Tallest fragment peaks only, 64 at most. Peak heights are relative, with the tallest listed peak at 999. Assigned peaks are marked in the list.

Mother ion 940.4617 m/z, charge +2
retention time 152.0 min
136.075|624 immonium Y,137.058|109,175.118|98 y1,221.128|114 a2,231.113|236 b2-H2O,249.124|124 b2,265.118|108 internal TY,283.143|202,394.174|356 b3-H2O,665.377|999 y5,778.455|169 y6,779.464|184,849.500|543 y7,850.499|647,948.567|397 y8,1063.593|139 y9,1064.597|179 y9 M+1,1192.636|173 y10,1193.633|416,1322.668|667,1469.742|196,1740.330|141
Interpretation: FTYFEEDVALPFFVR
Assignment confidence: 90%
Competing matches: -
Matched intensity: 62%; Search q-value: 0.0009; Protein's organism: Chlamydomonas reinhardtii; Neutral mass: 1878.909 Da

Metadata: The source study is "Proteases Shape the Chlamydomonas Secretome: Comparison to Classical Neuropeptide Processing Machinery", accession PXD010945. In terms of species, the sample is from Chlamydomonas reinhardtii. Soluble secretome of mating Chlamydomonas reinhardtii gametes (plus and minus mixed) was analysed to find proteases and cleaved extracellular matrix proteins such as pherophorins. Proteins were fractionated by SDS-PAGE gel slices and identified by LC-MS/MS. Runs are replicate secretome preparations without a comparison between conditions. Protease for the digest: trypsin. Note that the instrument was Orbitrap Fusion.